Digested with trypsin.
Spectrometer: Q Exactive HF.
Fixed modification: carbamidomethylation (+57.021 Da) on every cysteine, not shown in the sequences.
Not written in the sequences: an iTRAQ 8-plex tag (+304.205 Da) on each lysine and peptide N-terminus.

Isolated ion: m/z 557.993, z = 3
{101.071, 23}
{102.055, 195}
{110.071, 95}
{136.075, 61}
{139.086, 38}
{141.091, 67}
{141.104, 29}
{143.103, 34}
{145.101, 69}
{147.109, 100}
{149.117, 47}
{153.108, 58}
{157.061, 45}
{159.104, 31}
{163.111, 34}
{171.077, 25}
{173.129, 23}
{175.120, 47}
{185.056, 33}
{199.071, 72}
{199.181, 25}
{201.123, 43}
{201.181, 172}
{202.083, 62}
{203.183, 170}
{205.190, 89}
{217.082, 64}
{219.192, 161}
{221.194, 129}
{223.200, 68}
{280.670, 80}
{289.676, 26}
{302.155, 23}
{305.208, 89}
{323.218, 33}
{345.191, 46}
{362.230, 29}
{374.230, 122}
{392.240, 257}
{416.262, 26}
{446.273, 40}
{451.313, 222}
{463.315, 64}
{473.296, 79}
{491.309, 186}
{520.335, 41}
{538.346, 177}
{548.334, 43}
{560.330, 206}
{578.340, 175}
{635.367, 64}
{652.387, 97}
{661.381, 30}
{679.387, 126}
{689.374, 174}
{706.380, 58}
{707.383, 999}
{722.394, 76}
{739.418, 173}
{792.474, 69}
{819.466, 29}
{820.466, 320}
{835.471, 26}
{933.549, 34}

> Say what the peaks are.
mz,ion
451.313,y1 +K
538.346,y2 +S
652.387,y3 +N
739.418,y4 +S
392.240,b1 +S
491.309,b2 +V
578.340,b3 +S
707.383,b4 +E
820.466,b5 +L
933.549,b6 +L
520.335,y2-H2O
635.367,y3-NH3
722.394,y4-NH3
835.471,y5-NH3
473.296,b2-H2O
560.330,b3-H2O
689.374,b4-H2O
463.315,a2
679.387,a4
792.474,a5
173.129,int. LS-CO
199.071,int. SE-H2O
201.123,int. LS
202.083,int. SN
217.082,int. SE
102.055,Imm-E
305.208,tag ion

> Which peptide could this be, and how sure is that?
SVSELLSNSK [secure, 99%]

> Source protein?
E3 ubiquitin-protein ligase HACE1 (HACE1, A0A452G4A0), residues 45 to 54.

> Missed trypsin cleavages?
Zero missed sites.

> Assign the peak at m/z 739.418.
The peak at m/z 739.418 is the ion y4, which here means the last 4 residues (SNSK), charge 1+.